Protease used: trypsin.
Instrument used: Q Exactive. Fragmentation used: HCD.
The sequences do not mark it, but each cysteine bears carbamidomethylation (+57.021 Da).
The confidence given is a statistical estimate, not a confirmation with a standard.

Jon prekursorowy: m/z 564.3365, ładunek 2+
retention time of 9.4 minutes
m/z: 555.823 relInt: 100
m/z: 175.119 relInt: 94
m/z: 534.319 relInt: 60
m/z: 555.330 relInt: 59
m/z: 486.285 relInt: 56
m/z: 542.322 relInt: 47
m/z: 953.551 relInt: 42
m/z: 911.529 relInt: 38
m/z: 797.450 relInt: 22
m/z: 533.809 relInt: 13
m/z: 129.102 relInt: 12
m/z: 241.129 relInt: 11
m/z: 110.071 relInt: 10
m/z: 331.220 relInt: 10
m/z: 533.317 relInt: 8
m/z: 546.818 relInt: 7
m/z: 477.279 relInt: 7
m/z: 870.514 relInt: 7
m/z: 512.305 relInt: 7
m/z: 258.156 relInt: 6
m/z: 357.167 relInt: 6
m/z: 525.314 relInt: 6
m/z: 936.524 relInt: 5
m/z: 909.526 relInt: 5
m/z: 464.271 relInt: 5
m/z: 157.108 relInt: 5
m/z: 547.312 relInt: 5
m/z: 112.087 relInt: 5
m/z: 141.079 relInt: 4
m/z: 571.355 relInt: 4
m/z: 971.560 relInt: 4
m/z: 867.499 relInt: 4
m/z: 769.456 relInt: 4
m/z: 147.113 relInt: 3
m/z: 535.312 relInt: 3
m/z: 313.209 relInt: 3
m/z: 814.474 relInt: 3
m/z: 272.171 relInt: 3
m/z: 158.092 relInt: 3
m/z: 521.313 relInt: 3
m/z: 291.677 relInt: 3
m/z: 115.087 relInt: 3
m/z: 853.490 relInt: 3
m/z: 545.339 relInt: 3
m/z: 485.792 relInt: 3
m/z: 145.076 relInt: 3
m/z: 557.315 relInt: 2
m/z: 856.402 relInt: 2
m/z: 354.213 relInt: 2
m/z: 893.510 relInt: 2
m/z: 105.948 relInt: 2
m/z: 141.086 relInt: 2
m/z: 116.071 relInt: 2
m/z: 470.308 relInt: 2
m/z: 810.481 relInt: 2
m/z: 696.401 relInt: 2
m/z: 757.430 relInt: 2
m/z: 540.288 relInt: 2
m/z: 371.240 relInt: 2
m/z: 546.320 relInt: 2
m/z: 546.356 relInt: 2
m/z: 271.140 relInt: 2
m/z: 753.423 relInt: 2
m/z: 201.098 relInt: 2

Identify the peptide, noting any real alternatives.
TRIVTPERR
Est. probability: 0.99
Other candidates: nothing close

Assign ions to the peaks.
112.087 -> Imm-R-17; 157.108 -> y1-18; 158.092 -> y1-17; 175.119 -> y1; 241.129 -> b2-17; 258.156 -> b2; 313.209 -> y2-18; 331.220 -> y2; 354.213 -> b3-17; 371.240 -> b3; 470.308 -> b4; 477.279 -> b8^2; 540.288 -> y4-17; 555.330 -> parent-18^2; 555.823 -> parent-17^2; 557.315 -> y4; 571.355 -> b5; 757.430 -> y6; 769.456 -> a7; 797.450 -> b7; 853.490 -> y7-17; 870.514 -> y7; 936.524 -> b8-17; 953.551 -> b8